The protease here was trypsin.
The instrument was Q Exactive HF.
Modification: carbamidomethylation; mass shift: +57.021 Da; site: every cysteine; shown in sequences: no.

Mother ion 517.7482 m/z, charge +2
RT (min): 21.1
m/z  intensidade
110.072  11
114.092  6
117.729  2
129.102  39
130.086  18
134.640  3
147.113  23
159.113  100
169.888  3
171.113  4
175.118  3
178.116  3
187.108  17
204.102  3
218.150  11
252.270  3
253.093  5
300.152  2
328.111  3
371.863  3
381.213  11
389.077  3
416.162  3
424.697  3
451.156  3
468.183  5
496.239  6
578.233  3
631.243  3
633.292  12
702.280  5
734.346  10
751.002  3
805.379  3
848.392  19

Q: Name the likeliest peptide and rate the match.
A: SVNTHDYAK - 0.99

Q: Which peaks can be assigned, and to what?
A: imm H (110.072), y1-H2O (129.102), y1-NH3 (130.086), y1 (147.113), a2 (159.113), b2 (187.108), y2 (218.150), int(HD) (253.093), y3 (381.213), y7++ (424.697), int(NTHD) (468.183), y4 (496.239), y5 (633.292), y6 (734.346), y7 (848.392)

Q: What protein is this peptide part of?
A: Matrilin-2 (MATN2, O00339), residues 67 to 75.

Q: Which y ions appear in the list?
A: y1, y2, y3, y4, y5, y6 and y7.

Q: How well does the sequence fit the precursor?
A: The error is -1.0 ppm relative to the theoretical m/z of 517.7487.